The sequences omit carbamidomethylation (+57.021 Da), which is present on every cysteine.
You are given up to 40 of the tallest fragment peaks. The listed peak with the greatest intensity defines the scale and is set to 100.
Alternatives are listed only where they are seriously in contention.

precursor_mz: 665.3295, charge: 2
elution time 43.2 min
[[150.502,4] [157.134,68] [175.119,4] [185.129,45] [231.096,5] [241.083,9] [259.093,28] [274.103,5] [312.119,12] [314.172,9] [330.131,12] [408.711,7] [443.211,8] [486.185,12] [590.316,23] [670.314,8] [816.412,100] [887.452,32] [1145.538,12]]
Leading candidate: AIEEAPEGSDLAK 0.90
Mods: none
Molecular formula: C56H92N14O23
Calculated mass: 1328.6460 Da
Precursor error: -1.1 ppm
Protein match: Mitochondrial alternative oxidase (AOX2, B8CF38)
Order taken from the database: A1-I2, P6-E7, G8-K13
Interpreted peaks: a2 (157.13) | b2 (185.13) | internal-EE-CO (231.10) | internal-EE-H2O (241.08) | internal-EE (259.09) | internal-EGS (274.10) | internal-EEA-H2O (312.12) | b3 (314.17) | internal-EEA (330.13) | y8^2 (408.71) | b4 (443.21) | internal-PEGSD (486.19) | y6 (590.32) | y8 (816.41) | y9 (887.45) | y11 (1145.54)

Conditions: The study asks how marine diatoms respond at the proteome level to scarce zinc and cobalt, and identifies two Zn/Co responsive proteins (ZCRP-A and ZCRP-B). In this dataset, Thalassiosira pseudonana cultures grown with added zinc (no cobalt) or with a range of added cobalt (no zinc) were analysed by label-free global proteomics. Sample conditions: organism: Thalassiosira pseudonana; strain: CCMP1335; material: whole cells; treatment: cobalt added (no zinc); time: log phase; medium: EDTA-buffered trace metal seawater medium. The proteins underwent trypsin digestion. Instrument: Q Exactive.